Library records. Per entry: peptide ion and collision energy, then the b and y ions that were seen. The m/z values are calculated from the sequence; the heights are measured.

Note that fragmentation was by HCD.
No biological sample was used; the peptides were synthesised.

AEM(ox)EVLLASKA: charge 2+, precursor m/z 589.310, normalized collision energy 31
201.087 77 b2
218.150 48 y2
305.182 61 y3
348.122 33 b3
376.219 100 y4
477.165 43 b4
489.303 65 y5
553.792 6 y10²⁺
576.233 24 b5
602.387 96 y6
689.317 25 b6
701.456 54 y7
802.401 9 b7
830.498 65 y8
977.534 58 y9

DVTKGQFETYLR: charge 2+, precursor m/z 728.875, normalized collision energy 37
175.119 19 y1
215.103 22 b2
288.203 4 y2
315.166 1 b6²⁺
316.150 5 b3
451.266 5 y3
501.267 3 b5
552.314 17 y4
571.304 16 y9²⁺
621.828 6 y10²⁺
629.325 1 b6
671.362 1 y11²⁺
681.357 12 y5
828.425 24 y6
956.484 14 y7
1013.505 100 y8
1141.600 16 y9
1242.648 10 y10

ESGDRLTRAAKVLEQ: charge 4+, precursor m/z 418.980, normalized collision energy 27
147.076 36 y1
276.119 3 y2
428.930 11 y11³⁺
457.775 1 y8²⁺
466.600 5 b13³⁺
467.272 13 y12³⁺
486.279 100 y13³⁺
488.271 6 y4
508.298 6 y9²⁺
509.614 54 b14³⁺
515.290 83 y14³⁺
564.840 4 y10²⁺
593.320 2 b11²⁺
642.855 3 b12²⁺
699.397 16 b13²⁺
700.404 2 y12²⁺

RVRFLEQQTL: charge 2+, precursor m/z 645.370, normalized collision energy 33
132.102 39 y1
233.150 82 y2
401.240 100 b6²⁺
412.278 20 b3
465.269 81 b7²⁺
529.299 84 b8²⁺
579.823 58 b9²⁺
672.430 13 b5
801.473 35 b6
1133.631 25 y9

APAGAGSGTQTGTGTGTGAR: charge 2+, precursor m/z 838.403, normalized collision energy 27
169.097 29 b2
175.119 16 y1
240.134 15 b3
297.156 42 b4
368.193 58 b5
512.246 25 b7
619.316 30 y7
654.811 21 y15²⁺
670.315 19 b9
718.840 63 y17²⁺
720.363 20 y8
754.358 20 y18²⁺
777.385 42 y9
798.374 32 b10
802.885 100 y19²⁺
878.433 59 y10
1006.491 32 y11
1107.539 19 y12
1164.560 56 y13
1251.592 38 y14
1308.614 75 y15
1436.672 25 y17

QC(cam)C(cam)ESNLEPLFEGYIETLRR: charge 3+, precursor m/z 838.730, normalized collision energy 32
175.119 12 y1
273.180 3 y4²⁺
289.096 14 b2
449.127 3 b3
504.285 14 y8²⁺
545.352 4 y4
568.807 6 y9²⁺
642.341 7 y10²⁺
698.883 3 y11²⁺
747.409 100 y12²⁺
811.930 42 y13²⁺
868.473 29 y14²⁺
925.494 30 y15²⁺
969.010 68 y16²⁺
1007.563 7 y8
1033.531 34 y17²⁺
1113.547 54 y18²⁺
1193.562 6 y19²⁺
1493.811 3 y12

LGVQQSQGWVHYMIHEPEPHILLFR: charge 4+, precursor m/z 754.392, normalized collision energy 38
171.113 33 b2
175.119 37 y1
270.181 13 b3
322.187 7 y2
398.240 6 b4
399.753 25 y6²⁺
435.271 10 y3
448.279 54 y7²⁺
548.355 35 y4
561.327 14 y9²⁺
661.440 37 y5
694.378 8 y11²⁺
798.498 14 y6
816.440 6 y13²⁺
895.551 68 y7
897.972 5 y14²⁺
898.460 9 b23³⁺
966.501 14 y15²⁺
1016.035 5 y16²⁺
1024.594 5 y8
1121.647 100 y9
1250.689 18 y10
1387.748 17 y11
1631.873 6 y13

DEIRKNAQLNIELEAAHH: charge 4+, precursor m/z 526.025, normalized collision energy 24
156.077 15 y1
182.590 1 y3²⁺
218.109 8 y4²⁺
245.077 4 b2
282.630 7 y5²⁺
293.136 5 y2
339.172 24 y6²⁺
358.161 1 b3
364.173 15 y3
394.879 8 b10³⁺
403.693 2 y7²⁺
432.574 2 b11³⁺
435.210 50 y4
460.235 1 y8²⁺
475.588 11 b12³⁺
478.251 2 b8²⁺
513.283 2 b13³⁺
514.262 3 b4
534.793 5 b9²⁺
556.297 3 b14³⁺
564.253 54 y5
573.799 2 y10²⁺
591.815 51 b10²⁺
619.674 3 y16³⁺
637.828 1 y11²⁺
648.357 77 b11²⁺
677.337 47 y6
712.878 100 b12²⁺
769.420 29 b13²⁺
806.379 4 y7
833.942 11 b14²⁺
869.460 1 b15²⁺

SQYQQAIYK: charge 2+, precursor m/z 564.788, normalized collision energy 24
147.113 7 y1
216.098 68 b2
310.176 20 y2
375.711 1 y6²⁺
379.161 9 b3
423.260 5 y3
457.243 8 y7²⁺
494.297 7 y4
507.220 2 b4
521.272 4 y8²⁺
622.356 14 y5
635.278 2 b5
706.315 4 b6
750.414 25 y6
819.400 4 b7
913.478 100 y7
982.463 2 b8

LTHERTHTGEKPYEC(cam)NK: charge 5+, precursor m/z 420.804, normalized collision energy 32
147.113 28 y1
215.139 17 b2
261.156 21 y2
388.191 13 b10³⁺
405.676 74 y6²⁺
421.186 62 y3
550.229 62 y4
562.756 18 y9²⁺
583.606 43 y14³⁺
613.280 43 y10²⁺
713.292 58 y5
810.345 100 y6

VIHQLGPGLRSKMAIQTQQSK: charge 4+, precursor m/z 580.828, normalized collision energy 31
147.113 31 y1
213.160 18 b2
234.145 19 y2
296.158 7 y5²⁺
350.219 58 b3
360.188 5 y6²⁺
362.203 17 y3
416.730 5 y7²⁺
478.277 25 b4
490.262 14 y4
496.954 5 b14³⁺
506.952 4 y13³⁺
534.648 8 b15³⁺
558.310 13 y15³⁺
577.317 42 y16³⁺
591.310 84 y5
615.012 24 y17³⁺
625.332 3 y11²⁺
643.888 6 b12²⁺
648.383 14 b6
657.698 31 y18³⁺
696.390 7 b19³⁺
703.383 100 y12²⁺
703.385 100 y19³⁺
709.408 6 b13²⁺
719.368 64 y6
744.927 18 b14²⁺
745.436 18 b7
788.435 6 y14²⁺
832.452 10 y7
836.962 4 y15²⁺
865.473 23 y16²⁺
903.489 6 y8
922.015 16 y17²⁺
986.044 9 y18²⁺

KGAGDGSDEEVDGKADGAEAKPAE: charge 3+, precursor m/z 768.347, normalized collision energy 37
148.060 7 y1
186.124 25 b2
219.098 25 y2
257.161 7 b3
287.135 3 b7²⁺
314.182 4 b4
316.150 100 y3
409.170 1 b9²⁺
429.209 20 b5
444.245 15 y4
473.691 1 b10²⁺
486.231 2 b6
515.282 4 y5
543.775 2 y11²⁺
572.286 7 y12²⁺
573.263 6 b7
629.799 1 y13²⁺
644.325 3 y6
673.297 1 b14²⁺
688.290 19 b8
708.815 7 b15²⁺
715.362 2 y7
766.329 3 b16²⁺
772.384 5 y8
794.840 1 b17²⁺
817.332 16 b9
887.411 4 y9
894.880 2 b19²⁺
930.398 2 b20²⁺
946.375 25 b10
958.448 6 y10
994.446 2 b21²⁺
1045.443 11 b11
1160.470 16 b12
1217.492 7 b13
1258.591 2 y13
1345.587 1 b14
1416.624 1 b15

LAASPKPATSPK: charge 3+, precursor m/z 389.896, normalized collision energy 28
147.113 2 y1
185.128 27 b2
244.166 20 y2
256.166 2 b3
284.676 1 b6²⁺
300.671 11 y6²⁺
331.198 5 y3
343.198 1 b4
364.719 5 y7²⁺
413.245 44 y8²⁺
419.245 1 b9²⁺
432.245 3 y4
440.250 1 b5
456.761 41 y9²⁺
462.761 1 b10²⁺
492.280 42 y10²⁺
503.282 4 y5
527.798 100 y11²⁺
600.335 73 y6
728.430 5 y7
825.483 17 y8
837.483 1 b9
912.515 3 y9
983.552 1 y10